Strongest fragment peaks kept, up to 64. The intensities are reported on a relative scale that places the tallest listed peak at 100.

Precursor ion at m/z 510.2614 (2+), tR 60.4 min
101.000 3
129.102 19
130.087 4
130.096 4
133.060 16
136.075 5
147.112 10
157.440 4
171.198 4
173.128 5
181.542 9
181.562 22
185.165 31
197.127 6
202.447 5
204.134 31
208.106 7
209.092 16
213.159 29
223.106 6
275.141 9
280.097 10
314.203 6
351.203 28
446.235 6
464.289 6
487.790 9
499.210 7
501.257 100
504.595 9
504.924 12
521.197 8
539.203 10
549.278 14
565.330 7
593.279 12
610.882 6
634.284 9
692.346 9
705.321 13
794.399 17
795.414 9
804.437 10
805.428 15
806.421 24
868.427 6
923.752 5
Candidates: {"QPGGDTIFGK": 0.99}
Formula: C45H70N12O15; Observed mass: 1018.508 Da; Cleavage: one end was not made by the enzyme; Order not shown by the fragments: G3-D5
Labelled peaks:
ion	m/z
y1-H2O	129.102
y1-NH3	130.087
y1	147.112
y2	204.134
b2-H2O	208.106
b2-NH3	209.092
y3	351.203
y9 2+	446.235
y4	464.289
p-H2O 2+	501.257
b6-NH3	539.203
y5	565.330
y8	794.399

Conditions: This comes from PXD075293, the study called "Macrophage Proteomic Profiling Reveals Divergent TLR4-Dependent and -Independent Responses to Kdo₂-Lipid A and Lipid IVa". Sample from Mus musculus. Sample conditions: strain: immortalized bone-marrow-derived macrophages (iBMDM); material: cells; genotype: AOAH knockout; treatment: Pam3CSK4 priming then transfected Kdo2-lipid A (double stimulation); time: 6 h priming then 24 h transfection. For digestion, trypsin was used. Acquisition details: instrument LTQ Orbitrap Elite, fragmentation HCD.